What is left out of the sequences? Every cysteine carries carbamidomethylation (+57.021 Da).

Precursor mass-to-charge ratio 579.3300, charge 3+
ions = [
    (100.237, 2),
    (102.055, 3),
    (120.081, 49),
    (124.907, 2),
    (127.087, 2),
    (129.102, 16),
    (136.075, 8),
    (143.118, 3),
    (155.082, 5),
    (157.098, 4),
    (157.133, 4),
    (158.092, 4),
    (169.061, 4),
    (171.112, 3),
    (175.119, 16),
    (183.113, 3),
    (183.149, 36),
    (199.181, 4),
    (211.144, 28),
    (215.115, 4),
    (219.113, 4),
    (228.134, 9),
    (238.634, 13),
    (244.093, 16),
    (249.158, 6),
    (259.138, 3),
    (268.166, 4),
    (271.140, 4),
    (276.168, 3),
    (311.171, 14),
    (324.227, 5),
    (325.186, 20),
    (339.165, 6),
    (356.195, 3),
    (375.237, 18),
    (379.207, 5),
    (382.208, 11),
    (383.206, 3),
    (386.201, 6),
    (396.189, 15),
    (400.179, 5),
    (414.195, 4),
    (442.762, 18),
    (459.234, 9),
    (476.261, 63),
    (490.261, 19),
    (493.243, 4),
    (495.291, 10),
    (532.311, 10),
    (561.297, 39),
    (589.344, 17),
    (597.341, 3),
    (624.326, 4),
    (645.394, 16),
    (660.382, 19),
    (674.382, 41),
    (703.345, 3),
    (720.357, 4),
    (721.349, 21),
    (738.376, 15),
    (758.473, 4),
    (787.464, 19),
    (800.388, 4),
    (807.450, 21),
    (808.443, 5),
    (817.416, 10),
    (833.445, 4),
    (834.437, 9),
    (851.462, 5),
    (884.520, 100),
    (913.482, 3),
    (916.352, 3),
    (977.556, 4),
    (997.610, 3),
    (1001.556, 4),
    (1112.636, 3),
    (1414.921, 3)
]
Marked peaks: a1 102.055; int GP-CO 127.087; int GL-CO 143.118; int GP 155.082; y1-NH3 158.092; b2-H2O 169.061; int GL 171.112; y1 175.119; int PL-CO 183.149; int PL 211.144; int LN 228.134; b3 244.093; y2-NH3 259.138; int LGP 268.166; y2 276.168; int IPL 324.227; int PLN 325.186; b4-H2O 339.165; y3 375.237; int GPLN 382.208; a5 386.201; b5-H2O 396.189; b5 414.195; y8^2 442.762; y4 490.261; b6-H2O 493.243; y5 561.297; y6 674.382; b8-H2O 720.357; b8-NH3 721.349; b8 738.376; y7 787.464; b9-H2O 833.445; b9-NH3 834.437; b9 851.462; y8 884.520; y9 997.610
Suggested sequence: EGGLGPLNIPLLADVTR as its M+1 isotope
How sure: probable, 90%
Mods: none
Explained intensity: 58%
From protein: Peroxiredoxin-2 (PRDX2, P32119)
Observed mass: 1734.968 Da (M+1 peak)
Residues the ladder does not order: E1-G3, L4-G5, P6-N8

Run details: Sample: Homo sapiens. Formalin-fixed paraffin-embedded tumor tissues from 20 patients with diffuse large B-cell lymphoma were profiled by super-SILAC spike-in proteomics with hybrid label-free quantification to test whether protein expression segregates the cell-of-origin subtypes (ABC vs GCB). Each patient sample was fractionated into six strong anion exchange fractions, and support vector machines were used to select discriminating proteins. Sample conditions: material: formalin-fixed paraffin-embedded tumor tissue; clinical group: diffuse large B-cell lymphoma; mixed: patient tumor and super-SILAC cell line standard; extract: tryptic peptides, strong anion exchange fractionation. Digestion enzyme: trypsin. Spectra were acquired by HCD fragmentation.